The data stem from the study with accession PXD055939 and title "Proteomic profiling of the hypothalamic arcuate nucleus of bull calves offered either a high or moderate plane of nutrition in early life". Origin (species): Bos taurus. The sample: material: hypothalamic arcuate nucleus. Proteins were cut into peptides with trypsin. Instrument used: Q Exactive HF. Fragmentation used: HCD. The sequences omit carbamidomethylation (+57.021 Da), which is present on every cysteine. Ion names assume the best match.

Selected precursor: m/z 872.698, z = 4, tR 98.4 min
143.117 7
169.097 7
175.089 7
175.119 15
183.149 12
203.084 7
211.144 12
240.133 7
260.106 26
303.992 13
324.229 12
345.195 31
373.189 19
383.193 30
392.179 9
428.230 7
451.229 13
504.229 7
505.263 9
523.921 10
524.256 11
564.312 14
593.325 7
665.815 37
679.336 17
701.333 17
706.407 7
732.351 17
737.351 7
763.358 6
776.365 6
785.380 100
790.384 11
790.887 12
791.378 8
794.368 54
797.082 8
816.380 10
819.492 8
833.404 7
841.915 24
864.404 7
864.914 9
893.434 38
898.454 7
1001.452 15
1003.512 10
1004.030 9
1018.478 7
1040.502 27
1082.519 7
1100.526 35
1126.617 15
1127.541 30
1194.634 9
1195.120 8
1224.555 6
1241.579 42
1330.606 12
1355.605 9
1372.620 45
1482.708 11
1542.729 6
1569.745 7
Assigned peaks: y1 = 175.119 | y6 = 732.351 | y7 = 833.404 | y10 = 1018.478 | y13 = 1330.606 | y13^2 = 665.815 | y14^2 = 701.333 | y16 = 1569.745 | y16^2 = 785.380 | y16^3 = 523.921 | y17^2 = 841.915 | y18^2 = 898.454 | y20^2 = 1003.512 | y24^2 = 1194.634 | b7 = 816.380 | b10 = 1001.452 | b11 = 1100.526 | b15 = 1482.708 | y16-H2O^2 = 776.365 | b11-H2O = 1082.519 | internal PAA = 240.133 | internal PLL = 324.229 | internal PDLG = 383.193 | internal PLGDPL = 593.325 | y16^3 M+1 = 524.256
Match: LFDDPDLGGAVPLGDPLLLPAAPQSGGATPHEGHR (confidence 0.90)
Mods: none; Chemical formula: C155H239N43O49; Calculated mass: 3486.7532 Da; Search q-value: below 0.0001; Species: Bos taurus; Order not shown by the fragments: L1-L7, G8-A10, P12-D15, P16-L17, P20-A21, P23-S25, G26-A28, P30-H34